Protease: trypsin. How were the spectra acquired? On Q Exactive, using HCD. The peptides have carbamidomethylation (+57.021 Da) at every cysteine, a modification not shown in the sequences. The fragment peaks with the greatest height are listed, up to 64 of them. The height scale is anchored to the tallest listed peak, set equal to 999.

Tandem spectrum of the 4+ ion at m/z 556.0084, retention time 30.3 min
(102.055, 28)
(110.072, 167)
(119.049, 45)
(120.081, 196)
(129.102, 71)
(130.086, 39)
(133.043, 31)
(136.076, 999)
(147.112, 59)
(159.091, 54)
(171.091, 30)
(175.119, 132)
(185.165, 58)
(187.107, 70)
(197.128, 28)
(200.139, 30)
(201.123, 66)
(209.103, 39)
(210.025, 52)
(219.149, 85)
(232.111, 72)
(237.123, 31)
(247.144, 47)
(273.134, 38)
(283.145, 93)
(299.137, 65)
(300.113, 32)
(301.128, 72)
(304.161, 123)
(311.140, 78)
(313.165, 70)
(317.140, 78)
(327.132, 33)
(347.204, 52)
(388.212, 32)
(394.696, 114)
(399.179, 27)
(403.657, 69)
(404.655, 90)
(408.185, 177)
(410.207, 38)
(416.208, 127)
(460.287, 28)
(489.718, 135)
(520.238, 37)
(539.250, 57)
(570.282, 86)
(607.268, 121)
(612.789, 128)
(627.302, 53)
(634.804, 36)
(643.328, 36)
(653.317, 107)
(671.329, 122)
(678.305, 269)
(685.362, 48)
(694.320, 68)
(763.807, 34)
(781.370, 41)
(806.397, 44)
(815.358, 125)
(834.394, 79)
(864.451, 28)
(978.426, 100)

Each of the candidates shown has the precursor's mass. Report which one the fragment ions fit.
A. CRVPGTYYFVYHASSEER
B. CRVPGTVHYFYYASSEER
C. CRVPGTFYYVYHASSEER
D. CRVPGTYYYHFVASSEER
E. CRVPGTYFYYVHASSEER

Option A.

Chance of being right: 0.99
Annotated peaks:
- 102.055: Imm-E
- 110.072: Imm-H
- 120.081: Imm-F
- 133.043: a1
- 136.076: Imm-Y
- 175.119: y1
- 197.128: int VP
- 209.103: int HA
- 219.149: int FV-28
- 247.144: int FV
- 273.134: int YH-28
- 283.145: int YF-28
- 299.137: int YY-28
- 300.113: b2-17
- 301.128: int YH
- 304.161: y2
- 311.140: int YF
- 317.140: b2
- 327.132: int YY
- 388.212: a3
- 399.179: b3-17
- 408.185: y7^2+
- 410.207: int YFV
- 416.208: b3
- 489.718: y8^2+
- 520.238: y4
- 539.250: y9^2+
- 570.282: b5
- 607.268: y5
- 612.789: y10^2+
- 653.317: b6-18
- 671.329: b6
- 678.305: y6
- 694.320: y11^2+
- 806.397: a7
- 815.358: y7
- 834.394: b7
- 978.426: y8